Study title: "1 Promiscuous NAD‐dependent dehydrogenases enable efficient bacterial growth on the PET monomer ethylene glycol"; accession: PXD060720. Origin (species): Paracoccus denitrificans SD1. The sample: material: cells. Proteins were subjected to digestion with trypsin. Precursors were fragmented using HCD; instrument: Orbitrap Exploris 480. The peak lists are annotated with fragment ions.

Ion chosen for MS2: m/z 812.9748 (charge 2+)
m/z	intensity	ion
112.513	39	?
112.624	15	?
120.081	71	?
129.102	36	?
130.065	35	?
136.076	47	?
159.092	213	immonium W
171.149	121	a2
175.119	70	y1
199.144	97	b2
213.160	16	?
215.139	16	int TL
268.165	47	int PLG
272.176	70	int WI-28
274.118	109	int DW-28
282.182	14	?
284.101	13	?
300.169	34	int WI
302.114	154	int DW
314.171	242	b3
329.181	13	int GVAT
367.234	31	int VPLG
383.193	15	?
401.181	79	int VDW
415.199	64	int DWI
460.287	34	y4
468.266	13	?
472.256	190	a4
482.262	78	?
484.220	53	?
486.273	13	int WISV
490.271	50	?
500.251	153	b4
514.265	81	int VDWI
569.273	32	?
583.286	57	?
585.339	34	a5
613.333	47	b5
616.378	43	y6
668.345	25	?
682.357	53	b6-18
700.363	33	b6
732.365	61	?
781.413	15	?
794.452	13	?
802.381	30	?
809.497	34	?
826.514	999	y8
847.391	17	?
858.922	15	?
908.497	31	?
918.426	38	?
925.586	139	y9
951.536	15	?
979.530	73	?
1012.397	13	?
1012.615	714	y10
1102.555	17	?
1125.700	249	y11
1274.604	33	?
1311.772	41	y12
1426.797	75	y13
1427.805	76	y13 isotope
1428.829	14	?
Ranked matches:
1. VVDWISVPLGVATLR	99%
Mods: none
Chemical formula: C76H125N19O20
Theoretical neutral mass: 1623.9348 Da
Error: +0.1 ppm
Matched intensity: 81%
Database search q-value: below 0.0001
Precursor neutral mass: 1623.935 Da
Order taken from the database: P8-L9, G10-V11, A12-L14